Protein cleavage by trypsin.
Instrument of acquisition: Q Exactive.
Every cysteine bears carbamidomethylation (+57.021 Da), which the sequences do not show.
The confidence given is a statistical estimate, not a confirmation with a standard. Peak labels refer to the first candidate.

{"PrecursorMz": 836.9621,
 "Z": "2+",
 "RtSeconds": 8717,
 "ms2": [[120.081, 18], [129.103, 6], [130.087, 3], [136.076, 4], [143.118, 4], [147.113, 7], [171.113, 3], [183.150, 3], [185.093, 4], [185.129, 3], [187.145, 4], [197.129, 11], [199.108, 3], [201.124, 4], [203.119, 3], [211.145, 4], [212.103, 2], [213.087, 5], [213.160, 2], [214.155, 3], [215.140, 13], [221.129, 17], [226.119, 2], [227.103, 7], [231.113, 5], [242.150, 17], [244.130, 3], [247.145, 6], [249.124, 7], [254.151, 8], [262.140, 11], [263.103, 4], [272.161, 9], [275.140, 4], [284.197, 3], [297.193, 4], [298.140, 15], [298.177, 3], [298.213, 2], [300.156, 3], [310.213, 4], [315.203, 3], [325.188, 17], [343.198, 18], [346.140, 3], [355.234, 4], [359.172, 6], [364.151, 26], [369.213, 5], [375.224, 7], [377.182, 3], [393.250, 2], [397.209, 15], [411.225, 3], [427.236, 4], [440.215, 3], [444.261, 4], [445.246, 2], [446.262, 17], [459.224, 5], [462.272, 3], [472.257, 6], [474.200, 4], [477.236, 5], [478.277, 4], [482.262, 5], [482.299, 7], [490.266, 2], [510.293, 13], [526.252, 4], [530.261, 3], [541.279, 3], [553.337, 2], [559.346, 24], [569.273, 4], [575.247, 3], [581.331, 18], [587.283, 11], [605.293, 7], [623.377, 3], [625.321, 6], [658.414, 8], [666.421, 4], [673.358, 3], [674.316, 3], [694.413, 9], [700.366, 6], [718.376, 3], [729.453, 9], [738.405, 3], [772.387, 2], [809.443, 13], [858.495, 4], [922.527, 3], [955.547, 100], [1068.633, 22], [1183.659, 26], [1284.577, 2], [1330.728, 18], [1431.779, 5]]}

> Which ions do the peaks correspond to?
imm F at 120.081; y1-H2O at 129.103; y1-NH3 at 130.087; internal GL-CO at 143.118; y1 at 147.113; internal GL at 171.113; internal LP-CO at 183.150; internal LA at 185.129; internal LT-CO at 187.145; internal LT-H2O at 197.129; internal PE-CO at 199.108; internal LP at 211.145; internal VL at 213.160; a3 at 214.155; internal LT at 215.140; internal TF-CO at 221.129; internal PE at 227.103; internal TF-H2O at 231.113; b3 at 242.150; y2-H2O at 244.130; internal TF at 249.124; internal GLT-H2O at 254.151; y2 at 262.140; internal FD at 263.103; internal GLT at 272.161; internal AVL at 284.197; internal PEA at 298.140; internal LAL at 298.213; internal EAV at 300.156; a4 at 315.203; b4-H2O at 325.188; b4 at 343.198; internal TFD-H2O at 346.140; internal AVLA at 355.234; internal TFD at 364.151; y3 at 375.224; internal PEAV at 397.209; internal LPEA at 411.225; y4 at 446.262; a5 at 462.272; b5-H2O at 472.257; internal LTFD at 477.236; y9²⁺ at 478.277; b5 at 490.266; internal PEAVL at 510.293; y5 at 559.346; internal PEAVLA at 581.331; b6-H2O at 587.283; b6 at 605.293; y6 at 658.414; b7-H2O at 700.366; b7 at 718.376; y7 at 729.453; y8 at 858.495; y9 at 955.547; y10 at 1068.633; y11 at 1183.659; y12 at 1330.728; y13 at 1431.779

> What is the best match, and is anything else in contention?
1) AGLTFDLPEAVLALDK (firm, 99%)

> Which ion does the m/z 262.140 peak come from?
The signal at m/z 262.140 corresponds to y2, namely the last 2 residues (DK), charge 1+.

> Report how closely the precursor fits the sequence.
The m/z calculates to 836.9614, so the error is +0.8 ppm.